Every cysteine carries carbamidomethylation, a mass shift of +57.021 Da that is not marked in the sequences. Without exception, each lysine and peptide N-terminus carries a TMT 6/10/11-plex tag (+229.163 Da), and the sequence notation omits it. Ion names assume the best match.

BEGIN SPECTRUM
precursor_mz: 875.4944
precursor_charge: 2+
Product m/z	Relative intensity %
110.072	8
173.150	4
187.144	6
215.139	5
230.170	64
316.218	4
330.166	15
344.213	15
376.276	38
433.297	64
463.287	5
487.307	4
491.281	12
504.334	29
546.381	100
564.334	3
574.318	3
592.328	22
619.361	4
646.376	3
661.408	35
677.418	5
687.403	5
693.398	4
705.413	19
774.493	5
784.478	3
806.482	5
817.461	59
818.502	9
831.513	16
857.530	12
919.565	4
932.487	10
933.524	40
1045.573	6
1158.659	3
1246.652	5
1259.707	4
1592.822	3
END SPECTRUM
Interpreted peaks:
ion	m/z
y1 +K	376.276
y2 +Q	504.334
y3 +D	619.361
y5 +PT	817.461
y6 +D	932.487
y7 +I	1045.573
y8 +I	1158.659
y9 +T	1259.707
b1 +N	344.213
b2 +F	491.281
b3 +T	592.328
b4 +I	705.413
b5 +I	818.502
b6 +D	933.524
b9 +PTD	1246.652
y2-17	487.307
b3-18	574.318
b4-18	687.403
a1	316.218
a2	463.287
a3	564.334
a4	677.418
internal-TI-28	187.144
internal-TI	215.139
cleaved tag	230.170
Top hit: NFTIIDPTDQK
Reliability: near certain, 99%
Runners-up: n/a
Formula: C73[13C]8H130N16[15N]2O24
Calculated monoisotopic mass: 1748.9714 Da
Mass error: +1.6 ppm
Matched intensity: 57%
Bond coverage: 9 of 10
Protein: ATP-dependent DNA helicase PcrA (pcrA, P64318)
Residues: 108-118
Species: Staphylococcus aureus

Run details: The sample originates from Staphylococcus aureus. Conditions of this sample: tmt mix: ticagrelor doses and temperatures (2D thermal proteome profiling). Digestion of the proteins employed trypsin. These spectra were measured on Q Exactive.